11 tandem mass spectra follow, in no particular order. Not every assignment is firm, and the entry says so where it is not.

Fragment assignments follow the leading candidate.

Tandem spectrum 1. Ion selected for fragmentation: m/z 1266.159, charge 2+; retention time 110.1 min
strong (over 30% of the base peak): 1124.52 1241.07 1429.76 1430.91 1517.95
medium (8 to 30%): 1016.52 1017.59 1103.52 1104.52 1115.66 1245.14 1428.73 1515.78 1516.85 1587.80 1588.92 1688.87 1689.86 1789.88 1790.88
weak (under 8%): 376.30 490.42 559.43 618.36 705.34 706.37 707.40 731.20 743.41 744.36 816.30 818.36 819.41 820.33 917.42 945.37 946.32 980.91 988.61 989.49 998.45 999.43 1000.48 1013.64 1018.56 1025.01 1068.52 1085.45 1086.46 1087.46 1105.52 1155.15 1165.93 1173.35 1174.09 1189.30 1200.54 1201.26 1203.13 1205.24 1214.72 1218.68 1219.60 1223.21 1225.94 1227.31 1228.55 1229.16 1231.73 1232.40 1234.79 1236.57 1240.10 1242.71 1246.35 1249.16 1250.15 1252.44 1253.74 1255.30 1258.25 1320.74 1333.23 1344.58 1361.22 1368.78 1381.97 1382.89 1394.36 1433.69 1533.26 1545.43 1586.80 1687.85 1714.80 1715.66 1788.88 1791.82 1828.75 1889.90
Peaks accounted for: y(1) +K(+229.16) 376.30; y(3) +EL 618.36; y(4) +S 705.34; y(5) +L 818.36; y(7) +AV 988.61; y(9) +DD 1218.68; y(11) +PL 1428.73; y(12) +S 1515.78; y(13) +A 1586.80; y(14) +T 1687.85; y(15) +T 1788.88; b(7) 743.41; b(9) +TT 945.37; b(10) +A 1016.52; b(12) +SP 1200.54; b(10)-H2O 998.45; b(11)-H2O 1085.45; a(8) 816.30; y(8) or b(11) 1103.52; y(4) 13C 706.37; b(10)-H2O 13C 999.43; y(9) 13C 1219.60
Putative IDs: {"GEVPC(+57.02)TVTTASPLDDAVLSELK(+229.16)": "highly likely, 90%"}
Calculated mass: 2530.3039 Da; Intensity explained: 17%; Bonds covered: 12 of 21

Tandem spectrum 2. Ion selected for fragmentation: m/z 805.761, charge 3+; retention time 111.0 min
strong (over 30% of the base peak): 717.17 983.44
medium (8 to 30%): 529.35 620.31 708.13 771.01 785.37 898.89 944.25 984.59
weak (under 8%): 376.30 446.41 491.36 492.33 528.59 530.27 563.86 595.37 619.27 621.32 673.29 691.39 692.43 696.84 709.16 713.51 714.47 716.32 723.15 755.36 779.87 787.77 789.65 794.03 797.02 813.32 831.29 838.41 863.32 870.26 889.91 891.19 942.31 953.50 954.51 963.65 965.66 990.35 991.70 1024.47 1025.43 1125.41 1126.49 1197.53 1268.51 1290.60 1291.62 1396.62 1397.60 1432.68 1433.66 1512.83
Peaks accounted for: y(1) +K(+229.16) 376.30; y(2) +D 491.36; y(3) +E 620.31; y(4) +A 691.39; y(6) +DF 953.50; y(7) +A 1024.47; y(11)²⁺ 717.17; y(15)²⁺ 944.25; b(3) +(+229.16)-DAI 529.35; b(7) 983.44; b(15)²⁺ 898.89; y(11)-H2O²⁺ 708.13; b(7)-H2O 965.66; b(12)-H2O²⁺ 723.15; y(2) 13C 492.33; b(3) 13C 530.27; y(3) 13C 621.32; y(4) 13C 692.43; y(6) 13C 954.51; b(7) 13C 984.59; y(7) 13C 1025.43
Putative IDs: {"(+229.16)-DAIPEN(+0.98)LPPLTADFAEDK(+229.16)": "almost certain, 98%"}
Calculated mass: 2414.2623 Da; Intensity explained: 76%; Bonds covered: 8 of 17

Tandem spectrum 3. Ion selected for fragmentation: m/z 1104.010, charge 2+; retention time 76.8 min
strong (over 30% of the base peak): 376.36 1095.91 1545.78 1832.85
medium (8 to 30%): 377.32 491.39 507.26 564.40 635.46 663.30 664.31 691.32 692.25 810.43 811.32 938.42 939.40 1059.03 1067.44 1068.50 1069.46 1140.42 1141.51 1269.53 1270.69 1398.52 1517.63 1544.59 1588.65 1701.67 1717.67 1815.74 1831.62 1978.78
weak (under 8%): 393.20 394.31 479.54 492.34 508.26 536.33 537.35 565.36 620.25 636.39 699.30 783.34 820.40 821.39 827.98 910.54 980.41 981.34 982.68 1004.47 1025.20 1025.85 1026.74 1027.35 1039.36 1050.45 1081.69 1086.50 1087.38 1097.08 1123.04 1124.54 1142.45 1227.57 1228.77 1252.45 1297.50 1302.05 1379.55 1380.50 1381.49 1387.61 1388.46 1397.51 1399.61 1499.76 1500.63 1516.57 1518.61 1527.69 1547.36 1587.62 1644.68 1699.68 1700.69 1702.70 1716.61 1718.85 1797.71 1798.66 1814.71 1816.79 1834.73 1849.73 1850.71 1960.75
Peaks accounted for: y(1) +K(+229.16) 376.36; y(2) +D 491.39; y(3) +E 620.25; y(4) +A 691.32; y(5) +Q(+0.98) 820.40; y(6) +C(+57.02) 980.41; y(7) +C(+57.02) 1140.42; y(8) +E 1269.53; y(9) +Q 1397.51; y(10) +F 1544.59; y(12) +GV 1700.69; b(1) +(+229.16)-Y 393.20; b(2) +N 507.26; b(3) +G 564.40; b(4) +V 663.30; b(5) +F 810.43; b(6) +Q 938.42; b(7) +E 1067.44; b(8) +C(+57.02) 1227.57; b(9) +C(+57.02) 1387.61; b(10) +Q(+0.98) 1516.57; b(11) +A 1587.62; b(12) +E 1716.61; b(13) +D 1831.62; y(8)-NH3 1252.45; y(9)-H2O 1379.55; y(9)-NH3 1380.50; y(13)-NH3 1797.71; b(7)-NH3 1050.45; b(12)-NH3 1699.68; a(3) 536.33; y(8)²⁺ or a(4) 635.46; precursor-NH3²⁺ 1095.91; y(1) 13C 377.32; b(1) 13C 394.31; y(2) 13C 492.34; b(3) 13C 565.36; b(4) 13C 664.31; y(4) 13C 692.25; y(5) 13C 821.39; b(8) 13C 1228.77; y(9)-NH3 13C 1381.49
Putative IDs: {"(+229.16)-YNGVFQEC(+57.02)C(+57.02)Q(+0.98)AEDK(+229.16)": "almost certain, 99%"}
Calculated mass: 2206.0077 Da; Intensity explained: 48%; Bonds covered: 13 of 13

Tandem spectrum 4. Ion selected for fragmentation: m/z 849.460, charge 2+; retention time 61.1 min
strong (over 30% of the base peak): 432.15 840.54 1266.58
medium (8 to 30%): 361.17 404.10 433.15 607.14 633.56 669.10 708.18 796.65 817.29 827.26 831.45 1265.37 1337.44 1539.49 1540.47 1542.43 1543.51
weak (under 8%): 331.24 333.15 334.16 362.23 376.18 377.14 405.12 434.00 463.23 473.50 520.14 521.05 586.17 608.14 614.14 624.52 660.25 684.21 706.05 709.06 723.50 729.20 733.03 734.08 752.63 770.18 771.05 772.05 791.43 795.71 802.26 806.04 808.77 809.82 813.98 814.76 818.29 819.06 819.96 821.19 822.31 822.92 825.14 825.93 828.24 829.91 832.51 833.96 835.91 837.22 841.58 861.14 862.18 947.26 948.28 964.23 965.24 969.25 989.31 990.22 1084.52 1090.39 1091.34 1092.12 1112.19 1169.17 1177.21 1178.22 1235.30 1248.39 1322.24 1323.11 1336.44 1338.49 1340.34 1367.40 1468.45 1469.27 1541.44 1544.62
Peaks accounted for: y(1) +K(+229.16) 376.18; y(2) +S 463.23; y(3) +G 520.14; y(4) +S 607.14; y(5) +T 708.18; y(7) +QQ 964.23; y(10) +PGF 1265.37; y(10)²⁺ 633.56; y(11) +A 1336.44; y(11)²⁺ 669.10; b(1) +(+229.16)-M 361.17; b(2) +A 432.15; b(4) +PG 586.17; b(6) +FQ 861.14; b(7) +Q 989.31; b(8) +T 1090.39; y(7)-NH3 947.26; y(10)-NH3 1248.39; a(1) 333.15; a(2) 404.10; b(1) 13C 362.23; y(1) 13C 377.14; b(2) 13C 433.15
Putative IDs: {"(+229.16)-MAPGFQQTSGSK(+229.16) as its M+1 isotope": "more likely than not, 80%", "(+229.16)-MAPGFQQ(+0.98)TSGSK(+229.16)": "less likely, 15%"}
Either deamidation, or the instrument picked a heavier isotope.

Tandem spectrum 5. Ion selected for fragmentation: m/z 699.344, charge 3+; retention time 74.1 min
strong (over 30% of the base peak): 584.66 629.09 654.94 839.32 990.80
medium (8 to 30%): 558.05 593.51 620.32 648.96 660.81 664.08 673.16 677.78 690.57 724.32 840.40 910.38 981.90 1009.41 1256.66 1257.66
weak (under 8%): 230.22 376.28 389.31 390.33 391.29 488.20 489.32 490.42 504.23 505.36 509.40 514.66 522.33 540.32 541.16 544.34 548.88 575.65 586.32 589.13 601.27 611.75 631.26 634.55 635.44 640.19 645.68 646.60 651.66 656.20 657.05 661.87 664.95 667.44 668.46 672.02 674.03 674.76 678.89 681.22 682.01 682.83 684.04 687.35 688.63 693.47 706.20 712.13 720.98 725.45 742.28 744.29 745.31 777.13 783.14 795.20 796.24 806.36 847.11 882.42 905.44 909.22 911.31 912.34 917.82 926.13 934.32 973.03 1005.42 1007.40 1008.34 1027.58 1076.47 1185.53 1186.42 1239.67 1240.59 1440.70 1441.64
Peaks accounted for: y(6) 654.94; y(8) +PS 839.32; y(9) +A 910.38; b(4) 544.34; b(11) 1185.53; b(11)²⁺ 593.51; b(12) +A 1256.66; b(12)²⁺ 629.09; b(13)²⁺ +P 677.78; b(14) +S 1440.70; b(14)²⁺ 720.98; b(17)²⁺ +PPE 882.42; b(18)²⁺ +S 926.13; b(19)²⁺ +E 990.80; b(9)-H2O 1009.41; b(10)-H2O²⁺ 548.88; b(11)-H2O²⁺ 584.66; y(5) or b(10)²⁺ 558.05; b(6)-H2O or y(7)-H2O 724.32; b(19)-H2O²⁺ or b(19)-NH3²⁺ 981.90; y(8) 13C 840.40; y(9) 13C 911.31; b(11) 13C 1186.42; b(12) 13C 1257.66; b(14) 13C 1441.64
Putative IDs: {"(+229.16)-LGGSPTNGNSAAPSPPESEP as its M+1 isotope": "highly likely, 90%"}
Calculated mass: 2094.0068 Da; Intensity explained: 61%; Bonds covered: 8 of 19

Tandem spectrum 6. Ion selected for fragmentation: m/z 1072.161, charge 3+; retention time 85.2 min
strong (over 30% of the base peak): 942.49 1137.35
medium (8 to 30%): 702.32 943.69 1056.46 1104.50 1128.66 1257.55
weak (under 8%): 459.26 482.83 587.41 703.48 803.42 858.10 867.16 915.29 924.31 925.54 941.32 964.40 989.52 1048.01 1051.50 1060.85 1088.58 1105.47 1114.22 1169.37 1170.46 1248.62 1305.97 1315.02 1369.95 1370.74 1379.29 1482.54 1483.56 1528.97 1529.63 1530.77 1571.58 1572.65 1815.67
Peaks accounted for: y(7) 942.49; y(15)²⁺ 867.16; y(16)²⁺ +N 924.31; y(18)²⁺ +YT 1056.46; b(2) +(+229.16)-ND 459.26; b(4) +QD 702.32; b(5) +T 803.42; b(7) +WD 1104.50; b(18)²⁺ 1137.35; y(15)-H2O²⁺ 858.10; b(21)²⁺ or y(21)²⁺ 1257.55; b(4) 13C 703.48; y(7) 13C 943.69; b(7) 13C 1105.47
Putative IDs: {"(+229.16)-NDQDTWDYTNPNLSGQGDPGSNPNK(+229.16) plus a sodium ion in place of a proton (+21.982 Da), site not determined": "about even, 40%"}

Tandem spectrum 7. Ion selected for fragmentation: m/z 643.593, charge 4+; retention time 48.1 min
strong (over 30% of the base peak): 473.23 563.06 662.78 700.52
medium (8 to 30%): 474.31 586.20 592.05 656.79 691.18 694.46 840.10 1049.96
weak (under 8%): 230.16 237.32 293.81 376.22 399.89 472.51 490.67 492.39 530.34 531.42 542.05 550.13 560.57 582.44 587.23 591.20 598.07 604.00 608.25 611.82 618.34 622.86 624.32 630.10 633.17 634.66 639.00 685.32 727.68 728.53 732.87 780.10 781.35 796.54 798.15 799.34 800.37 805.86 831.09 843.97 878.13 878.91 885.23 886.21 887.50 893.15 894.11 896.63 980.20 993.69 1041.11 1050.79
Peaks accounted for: y(1) +K(+229.16) 376.22; y(2) +P 473.23; y(3) +L 586.20; y(10)²⁺ 796.54; y(11)²⁺ +S 840.10; b(3) +(+229.16)-NEC(+57.02) 633.17; b(4) +F 780.10; b(10)²⁺ 843.97; b(10)³⁺ 563.06; b(13)³⁺ +SPD 662.78; b(13)-H2O³⁺ 656.79; b(11)³⁺ or y(12)-H2O³⁺ 592.05; y(14)-H2O³⁺ or b(14)-H2O³⁺ 694.46; y(14)³⁺ or b(14)³⁺ 700.52; y(14)²⁺ or b(14)²⁺ 1049.96; y(2) 13C 474.31; y(3) 13C 587.23
Putative IDs: {"(+229.16)-NEC(+57.02)FLSHK(+229.16)DD(-18.01)SPDLPK(+229.16)": "about even, 40%", "(+229.16)-NEC(+57.02)FLSHK(+229.16)D(-18.01)DSPDLPK(+229.16)": "about even, 40%", "(+229.16)-NEC(+57.02)FLS(-18.01)HK(+229.16)DDSPDLPK(+229.16)": "less likely, 5%"}
Too few site-determining ions to place the modification firmly.

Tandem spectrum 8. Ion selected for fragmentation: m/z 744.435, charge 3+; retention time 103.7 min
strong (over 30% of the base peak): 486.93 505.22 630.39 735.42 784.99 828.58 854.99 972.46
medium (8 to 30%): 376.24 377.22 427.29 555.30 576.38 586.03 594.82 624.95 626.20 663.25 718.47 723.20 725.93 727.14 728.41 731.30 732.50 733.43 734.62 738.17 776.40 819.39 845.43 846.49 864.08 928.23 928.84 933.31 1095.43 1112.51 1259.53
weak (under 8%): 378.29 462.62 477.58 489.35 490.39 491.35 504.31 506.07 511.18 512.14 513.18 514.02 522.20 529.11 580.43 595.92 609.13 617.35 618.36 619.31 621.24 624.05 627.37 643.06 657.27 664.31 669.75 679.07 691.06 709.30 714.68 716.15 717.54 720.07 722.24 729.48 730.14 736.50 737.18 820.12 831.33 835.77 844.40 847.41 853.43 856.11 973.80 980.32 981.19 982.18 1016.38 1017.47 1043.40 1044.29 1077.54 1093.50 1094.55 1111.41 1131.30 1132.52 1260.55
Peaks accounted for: y(1) +K(+229.16) 376.24; y(2) +E 505.22; y(3) +A 576.38; y(4) +S 663.25; y(5) +I 776.40; y(7) +PV 972.46; y(7)²⁺ 486.93; y(8) +A 1043.40; b(5) 853.43; b(5)²⁺ 427.29; b(9) 1259.53; b(11)²⁺ +PV 728.41; b(12)²⁺ +I 784.99; b(13)²⁺ +S 828.58; b(14)²⁺ +A 864.08; b(15)²⁺ +E 928.23; b(8)-H2O²⁺ 586.03; b(13)-H2O²⁺ 819.39; b(14)-H2O²⁺ 854.99; b(8)²⁺ or y(9)-H2O²⁺ 594.82; b(9)²⁺ or y(15)³⁺ 630.39; y(2) 13C 506.07; y(4) 13C 664.31; y(8) 13C 1044.29; b(9) 13C 1260.55
Putative IDs: {"(+229.16)-IHFP(+15.99)LATYAPVISAEK(+229.16)": "about even, 45%", "(+229.16)-IH(+15.99)FPLATYAPVISAEK(+229.16)": "less likely, 25%"}
Too few site-determining ions to place the modification firmly.

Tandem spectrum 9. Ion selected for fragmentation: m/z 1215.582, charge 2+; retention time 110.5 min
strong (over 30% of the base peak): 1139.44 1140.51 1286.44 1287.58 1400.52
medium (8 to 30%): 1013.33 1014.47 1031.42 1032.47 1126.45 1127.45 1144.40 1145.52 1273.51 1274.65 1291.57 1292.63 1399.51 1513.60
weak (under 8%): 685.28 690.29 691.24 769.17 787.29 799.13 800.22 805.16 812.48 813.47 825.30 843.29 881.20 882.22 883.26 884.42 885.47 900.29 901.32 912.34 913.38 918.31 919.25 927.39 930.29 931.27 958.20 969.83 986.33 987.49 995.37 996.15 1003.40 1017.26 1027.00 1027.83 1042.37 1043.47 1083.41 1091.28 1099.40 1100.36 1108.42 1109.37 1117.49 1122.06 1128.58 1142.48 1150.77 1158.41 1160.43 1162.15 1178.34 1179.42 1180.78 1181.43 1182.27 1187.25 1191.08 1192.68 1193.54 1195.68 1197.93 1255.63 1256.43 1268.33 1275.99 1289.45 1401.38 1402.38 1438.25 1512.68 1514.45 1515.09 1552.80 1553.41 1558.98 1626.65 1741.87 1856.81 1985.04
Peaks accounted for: y(4) 812.48; y(5) +D 927.39; y(7) +PD 1139.44; y(8) +F 1286.44; y(9) +I 1399.51; y(10) +I 1512.68; b(7) 690.29; b(8) +D 805.16; b(9) +L 918.31; b(10) +I 1031.42; b(11) +I 1144.40; b(12) +F 1291.57; b(8)-H2O 787.29; b(9)-H2O 900.29; b(10)-H2O 1013.33; b(11)-H2O 1126.45; b(11)-NH3 1127.45; b(12)-H2O 1273.51; a(10) 1003.40; b(7) 13C 691.24; y(4) 13C 813.47; b(10)-H2O 13C 1014.47; b(10) 13C 1032.47; b(11)-NH3 13C 1128.58
Putative IDs: {"TSGTVEDDLIIFPDDC(+57.02)EFK(+229.16)": "almost certain, 99%"}
Calculated mass: 2429.1511 Da; Intensity explained: 44%; Bonds covered: 8 of 18

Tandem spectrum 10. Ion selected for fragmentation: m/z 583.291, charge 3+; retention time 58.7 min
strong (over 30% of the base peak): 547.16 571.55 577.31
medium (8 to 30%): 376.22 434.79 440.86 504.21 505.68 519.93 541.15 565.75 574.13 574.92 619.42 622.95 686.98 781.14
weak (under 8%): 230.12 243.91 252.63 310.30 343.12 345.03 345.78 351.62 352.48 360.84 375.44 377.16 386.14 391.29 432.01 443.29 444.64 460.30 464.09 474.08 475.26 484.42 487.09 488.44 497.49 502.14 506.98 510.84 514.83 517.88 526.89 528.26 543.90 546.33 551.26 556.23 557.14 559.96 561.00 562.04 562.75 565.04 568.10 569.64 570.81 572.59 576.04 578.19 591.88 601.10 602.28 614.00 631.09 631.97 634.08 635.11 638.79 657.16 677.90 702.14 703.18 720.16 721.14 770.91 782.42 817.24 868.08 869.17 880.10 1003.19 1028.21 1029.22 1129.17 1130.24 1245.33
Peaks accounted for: y(1) +K(+229.16) 376.22; y(2) +Q 504.21; y(2)²⁺ 252.63; y(3) +D 619.42; y(4) +T 720.16; y(5)²⁺ +C(+57.02) 440.86; b(2) +(+229.16)-LM 474.08; b(3) +C(+57.02) 634.08; b(4) +F 781.14; b(5)²⁺ +S 434.79; b(6) +C(+57.02) 1028.21; b(7)²⁺ +T 565.75; b(8)²⁺ +D 622.95; b(9)²⁺ +Q 686.98; b(6)-H2O²⁺ 505.68; precursor-H2O³⁺ 577.31; y(1) 13C 377.16; y(4) 13C 721.14; b(6) 13C 1029.22
Putative IDs: {"(+229.16)-LMC(+57.02)FSC(+57.02)TDQK(+229.16)": "almost certain, 99%"}
Calculated mass: 1746.8509 Da; Intensity explained: 38%; Bonds covered: 8 of 9

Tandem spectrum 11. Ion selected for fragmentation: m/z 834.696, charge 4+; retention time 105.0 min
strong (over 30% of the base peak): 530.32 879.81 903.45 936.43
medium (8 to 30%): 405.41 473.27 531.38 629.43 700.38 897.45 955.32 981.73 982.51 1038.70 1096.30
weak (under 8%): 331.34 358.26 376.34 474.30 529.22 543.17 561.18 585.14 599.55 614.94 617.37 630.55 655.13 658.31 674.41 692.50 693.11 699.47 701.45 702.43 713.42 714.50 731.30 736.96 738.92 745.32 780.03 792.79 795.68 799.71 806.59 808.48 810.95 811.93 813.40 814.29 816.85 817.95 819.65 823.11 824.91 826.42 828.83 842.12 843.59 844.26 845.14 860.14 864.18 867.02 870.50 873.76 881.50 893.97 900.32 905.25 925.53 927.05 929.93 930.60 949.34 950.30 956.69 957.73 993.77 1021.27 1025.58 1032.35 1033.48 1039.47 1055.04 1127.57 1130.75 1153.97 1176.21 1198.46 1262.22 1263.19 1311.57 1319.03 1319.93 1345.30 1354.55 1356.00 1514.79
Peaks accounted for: y(1) +K(+229.16) 376.34; y(2) +P 473.27; y(3) +G 530.32; y(4) +V 629.43; y(5) +A 700.38; y(6) +I 813.40; y(7) +G 870.50; b(5)²⁺ 405.41; b(9)²⁺ 614.94; b(12)²⁺ +GC(+57.02)L 780.03; b(14)²⁺ +QY 925.53; b(15)²⁺ +I 982.51; b(16)²⁺ +L 1038.70; b(17)²⁺ +D 1096.30; b(18)²⁺ +C(+57.02) 1176.21; b(20)²⁺ +N(+0.98)G 1262.22; y(9)-H2O 1127.57; y(2) 13C 474.30; y(3) 13C 531.38; y(4) 13C 630.55; y(5) 13C 701.45
Putative IDs: {"(+229.16)-TPPQRPPPQGC(+57.02)LQYILDC(+57.02)N(+0.98)GIAVGPK(+229.16)": "more likely than not, 80%"}

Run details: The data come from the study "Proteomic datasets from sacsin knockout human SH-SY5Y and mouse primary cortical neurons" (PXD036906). Species of origin: Mus musculus. Enzyme used for proteolysis: trypsin. Fragmentation mode: CID. The fragment scans are low resolution (about ±0.5 m/z).